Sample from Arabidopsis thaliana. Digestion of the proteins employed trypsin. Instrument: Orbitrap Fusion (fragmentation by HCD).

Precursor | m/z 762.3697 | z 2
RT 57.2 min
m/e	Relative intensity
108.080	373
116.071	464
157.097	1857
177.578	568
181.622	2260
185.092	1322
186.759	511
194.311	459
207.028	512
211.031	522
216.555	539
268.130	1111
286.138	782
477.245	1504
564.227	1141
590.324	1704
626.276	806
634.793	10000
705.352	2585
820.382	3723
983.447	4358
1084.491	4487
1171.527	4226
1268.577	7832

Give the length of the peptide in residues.
Residue count: 14.

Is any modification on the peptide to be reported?
No, nothing to report.

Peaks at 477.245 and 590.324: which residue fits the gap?
The residue matching the gap of 113.079 is leucine or isoleucine (L/I), residue mass 113.084.

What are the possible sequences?
1) VGVPSTYDDISQSR (almost certain, 99%)

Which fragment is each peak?
y11 2+: 634.793
y11: 1268.577
y9: 1084.491
y8: 983.447
y10: 1171.527
y7: 820.382
y6: 705.352
b2: 157.097
y5: 590.324
y4: 477.245
int(PS): 185.092
int(PSTYD): 564.227
int(PST-H2O): 268.130
y11-NH3 2+: 626.276
int(PST): 286.138